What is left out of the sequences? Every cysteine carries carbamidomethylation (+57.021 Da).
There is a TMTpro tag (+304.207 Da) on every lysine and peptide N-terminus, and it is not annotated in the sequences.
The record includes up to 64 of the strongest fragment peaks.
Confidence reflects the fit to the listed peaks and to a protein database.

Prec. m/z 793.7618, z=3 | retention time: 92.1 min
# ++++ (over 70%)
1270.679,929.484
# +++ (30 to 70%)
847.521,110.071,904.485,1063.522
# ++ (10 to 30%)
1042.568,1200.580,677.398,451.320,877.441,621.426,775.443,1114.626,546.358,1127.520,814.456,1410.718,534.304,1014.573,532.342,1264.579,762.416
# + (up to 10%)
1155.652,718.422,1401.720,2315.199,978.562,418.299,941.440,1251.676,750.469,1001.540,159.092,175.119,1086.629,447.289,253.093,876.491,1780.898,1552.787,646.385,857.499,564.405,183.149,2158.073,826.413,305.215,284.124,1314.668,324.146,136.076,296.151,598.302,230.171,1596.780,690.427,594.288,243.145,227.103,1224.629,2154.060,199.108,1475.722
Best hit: AAVMHDILDMMPEGIK - very high
Mods: only the fixed ones
Chemical formula: C92[13C]14H177N21[15N]4O29S3
Calculated mass: 2378.2657 Da
Matched intensity: 59%
Cleavages seen: 14 of 15
Taxon: Rattus norvegicus
Observed mass: 2378.264 Da
Residues the ladder does not order: A1-A2
Peaks accounted for:
1270.679: b9
929.484: b6
847.521: y5
110.071: imm(H)
1042.568: b7
677.398: b4
451.320: y1
621.426: y3
546.358: b3
814.456: b5
1014.573: a7
1155.652: b8
1401.720: b10
978.562: y6
750.469: y4
447.289: b2
253.093: int. HD
564.405: y2
305.215: intact tag
284.124: int. PEG
227.103: int. PE
1224.629: y8
199.108: int. PE-CO
Probably co-isolated: LNWGEPIHWDLDM[Oxidation]YIR (3+), giving y1 175.119, b2 532.342, y4 598.302, b3 718.422, b4 775.443, y6 826.413, b5 904.485, y7 941.440, b6 1001.540, b7 1114.626, y8 1127.520, b8 1251.676, y9 1264.579, b10 1552.787, b12 1780.898

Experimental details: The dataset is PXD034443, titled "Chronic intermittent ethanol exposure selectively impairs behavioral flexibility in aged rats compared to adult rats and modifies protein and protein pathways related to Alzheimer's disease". Sample species: Rattus norvegicus. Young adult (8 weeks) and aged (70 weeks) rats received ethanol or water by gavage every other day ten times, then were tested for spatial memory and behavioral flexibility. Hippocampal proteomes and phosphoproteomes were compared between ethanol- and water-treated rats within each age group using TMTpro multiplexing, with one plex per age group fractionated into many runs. Sample conditions: material: hippocampus; time: aged (70 weeks old at start); tmt mix: ethanol gavage and water gavage rats; fraction: 7. Proteolysis was carried out with trypsin. The instrument in this experiment was Q Exactive HF.